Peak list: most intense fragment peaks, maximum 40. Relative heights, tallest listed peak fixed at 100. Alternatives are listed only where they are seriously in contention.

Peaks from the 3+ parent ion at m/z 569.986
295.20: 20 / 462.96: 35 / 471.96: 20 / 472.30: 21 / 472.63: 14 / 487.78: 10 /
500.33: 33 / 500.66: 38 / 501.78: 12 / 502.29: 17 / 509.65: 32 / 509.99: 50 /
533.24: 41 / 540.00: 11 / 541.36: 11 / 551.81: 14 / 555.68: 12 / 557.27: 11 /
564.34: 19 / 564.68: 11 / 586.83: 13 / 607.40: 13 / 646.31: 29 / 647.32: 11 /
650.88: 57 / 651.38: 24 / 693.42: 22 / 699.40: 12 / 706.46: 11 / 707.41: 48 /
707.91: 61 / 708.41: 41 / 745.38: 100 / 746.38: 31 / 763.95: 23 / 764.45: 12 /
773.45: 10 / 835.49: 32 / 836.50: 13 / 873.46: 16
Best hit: TC[+57.0215]RDIVKEVAKIIY
Confidence: 99%
Modified residues: carbamidomethylation on C2
Elemental formula: C76H130N20O22S
Theoretical neutral mass: 1706.9389 Da
Backbone bonds with an ion: 10 of 13
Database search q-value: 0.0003
Protein: Proteasome subunit alpha type-3 (PSMA3, P25788)
Position in protein: 186-199
Observed mass: 1706.936 Da
Termini: one end was not made by the enzyme
Order not fixed by the main ion series: T1-D4
Peak identities: 295.20 (y2); 607.40 (y5); 706.46 (y6); 835.49 (y7); 533.24 (b4); 646.31 (b5); 745.38 (b6); 873.46 (b7); 586.83 (b10++); 650.88 (b11++); 707.41 (b12++); 763.95 (b13++); 509.99 (b13+++); 564.34 (precursor-H2O+++); 647.32 (b5 isotope); 746.38 (b6 isotope); 836.50 (y7 isotope)

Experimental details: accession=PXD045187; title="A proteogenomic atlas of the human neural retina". The biological source of the sample is Homo sapiens. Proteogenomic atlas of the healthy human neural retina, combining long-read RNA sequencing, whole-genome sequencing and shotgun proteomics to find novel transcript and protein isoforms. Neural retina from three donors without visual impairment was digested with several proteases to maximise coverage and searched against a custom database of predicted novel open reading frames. Protein cleavage by chymotrypsin. Instrument of acquisition: timsTOF Pro 2. Fragments were measured at unit resolution, so match them within 0.5 m/z.